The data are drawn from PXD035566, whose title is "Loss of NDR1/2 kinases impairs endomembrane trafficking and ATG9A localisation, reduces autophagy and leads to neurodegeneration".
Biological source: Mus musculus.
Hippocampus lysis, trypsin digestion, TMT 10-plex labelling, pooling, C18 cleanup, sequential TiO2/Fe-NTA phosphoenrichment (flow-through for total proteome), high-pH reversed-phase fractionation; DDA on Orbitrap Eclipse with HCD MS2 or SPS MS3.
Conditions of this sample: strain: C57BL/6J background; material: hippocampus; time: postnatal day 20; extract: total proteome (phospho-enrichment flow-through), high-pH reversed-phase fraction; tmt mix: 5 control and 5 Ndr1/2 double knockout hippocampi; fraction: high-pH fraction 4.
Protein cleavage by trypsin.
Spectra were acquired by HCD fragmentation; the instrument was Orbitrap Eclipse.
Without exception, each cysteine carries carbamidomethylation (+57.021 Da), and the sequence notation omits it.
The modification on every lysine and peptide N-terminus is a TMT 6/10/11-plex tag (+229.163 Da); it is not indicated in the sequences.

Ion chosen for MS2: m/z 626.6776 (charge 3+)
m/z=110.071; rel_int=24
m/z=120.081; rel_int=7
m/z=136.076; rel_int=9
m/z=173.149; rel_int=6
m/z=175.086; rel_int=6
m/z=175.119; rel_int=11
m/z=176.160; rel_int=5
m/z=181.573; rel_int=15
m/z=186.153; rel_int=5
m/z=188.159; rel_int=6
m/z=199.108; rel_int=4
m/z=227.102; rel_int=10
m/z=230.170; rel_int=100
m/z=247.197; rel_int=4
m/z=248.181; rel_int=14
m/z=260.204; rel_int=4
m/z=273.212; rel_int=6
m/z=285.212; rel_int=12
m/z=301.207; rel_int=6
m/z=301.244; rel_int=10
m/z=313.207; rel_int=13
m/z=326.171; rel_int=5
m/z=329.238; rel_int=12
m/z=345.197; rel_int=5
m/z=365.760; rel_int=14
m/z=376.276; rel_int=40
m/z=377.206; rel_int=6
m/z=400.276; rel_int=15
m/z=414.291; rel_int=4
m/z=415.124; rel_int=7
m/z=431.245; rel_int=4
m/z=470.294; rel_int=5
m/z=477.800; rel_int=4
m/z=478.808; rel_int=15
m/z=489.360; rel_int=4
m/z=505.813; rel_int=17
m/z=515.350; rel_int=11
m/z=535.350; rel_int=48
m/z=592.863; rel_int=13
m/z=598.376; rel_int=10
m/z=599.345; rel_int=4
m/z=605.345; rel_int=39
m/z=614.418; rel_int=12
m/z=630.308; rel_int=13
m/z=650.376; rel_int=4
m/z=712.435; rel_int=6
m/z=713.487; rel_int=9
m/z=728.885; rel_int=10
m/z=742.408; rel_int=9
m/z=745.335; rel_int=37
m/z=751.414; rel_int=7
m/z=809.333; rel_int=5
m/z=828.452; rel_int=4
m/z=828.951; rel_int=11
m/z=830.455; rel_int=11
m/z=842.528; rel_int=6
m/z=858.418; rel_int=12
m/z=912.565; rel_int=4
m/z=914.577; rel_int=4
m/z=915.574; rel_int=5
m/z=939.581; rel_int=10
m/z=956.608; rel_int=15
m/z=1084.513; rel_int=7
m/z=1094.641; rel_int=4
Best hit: M(+15.99)W(+15.99)DDLPEVVRK, probability 90%
Elemental formula: C78[13C]8H138N18[15N]2O24S; Calculated monoisotopic mass: 1877.0123 Da; Intensity explained: 58%; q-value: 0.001; Protein's organism: Mus musculus; Precursor neutral mass: 1877.011 Da
Marked peaks:
m/z=110.071; rel_int=24; ion=n/a
m/z=120.081; rel_int=7; ion=n/a
m/z=136.076; rel_int=9; ion=n/a
m/z=173.149; rel_int=6; ion=n/a
m/z=175.086; rel_int=6; ion=n/a
m/z=175.119; rel_int=11; ion=n/a
m/z=176.160; rel_int=5; ion=n/a
m/z=181.573; rel_int=15; ion=n/a
m/z=186.153; rel_int=5; ion=n/a
m/z=188.159; rel_int=6; ion=n/a
m/z=199.108; rel_int=4; ion=n/a
m/z=227.102; rel_int=10; ion=n/a
m/z=230.170; rel_int=100; ion=whole tag
m/z=247.197; rel_int=4; ion=n/a
m/z=248.181; rel_int=14; ion=n/a
m/z=260.204; rel_int=4; ion=n/a
m/z=273.212; rel_int=6; ion=n/a
m/z=285.212; rel_int=12; ion=n/a
m/z=301.207; rel_int=6; ion=n/a
m/z=301.244; rel_int=10; ion=n/a
m/z=313.207; rel_int=13; ion=n/a
m/z=326.171; rel_int=5; ion=DLP internal
m/z=329.238; rel_int=12; ion=n/a
m/z=345.197; rel_int=5; ion=n/a
m/z=365.760; rel_int=14; ion=y4^2
m/z=376.276; rel_int=40; ion=y1
m/z=377.206; rel_int=6; ion=b1
m/z=400.276; rel_int=15; ion=n/a
m/z=414.291; rel_int=4; ion=n/a
m/z=415.124; rel_int=7; ion=n/a
m/z=431.245; rel_int=4; ion=n/a
m/z=470.294; rel_int=5; ion=y6-17^2
m/z=477.800; rel_int=4; ion=n/a
m/z=478.808; rel_int=15; ion=y6^2
m/z=489.360; rel_int=4; ion=n/a
m/z=505.813; rel_int=17; ion=n/a
m/z=515.350; rel_int=11; ion=y2-17
m/z=535.350; rel_int=48; ion=y7^2
m/z=592.863; rel_int=13; ion=y8^2
m/z=598.376; rel_int=10; ion=n/a
m/z=599.345; rel_int=4; ion=n/a
m/z=605.345; rel_int=39; ion=precursor-64^3
m/z=614.418; rel_int=12; ion=y3-17
m/z=630.308; rel_int=13; ion=b3-64
m/z=650.376; rel_int=4; ion=y9^2
m/z=712.435; rel_int=6; ion=n/a
m/z=713.487; rel_int=9; ion=y4-17
m/z=728.885; rel_int=10; ion=n/a
m/z=742.408; rel_int=9; ion=y10-18^2
m/z=745.335; rel_int=37; ion=b4-64
m/z=751.414; rel_int=7; ion=y10^2
m/z=809.333; rel_int=5; ion=b4
m/z=828.452; rel_int=4; ion=n/a
m/z=828.951; rel_int=11; ion=n/a
m/z=830.455; rel_int=11; ion=n/a
m/z=842.528; rel_int=6; ion=y5-17
m/z=858.418; rel_int=12; ion=b5-64
m/z=912.565; rel_int=4; ion=n/a
m/z=914.577; rel_int=4; ion=n/a
m/z=915.574; rel_int=5; ion=n/a
m/z=939.581; rel_int=10; ion=y6-17
m/z=956.608; rel_int=15; ion=y6
m/z=1084.513; rel_int=7; ion=b7-64
m/z=1094.641; rel_int=4; ion=n/a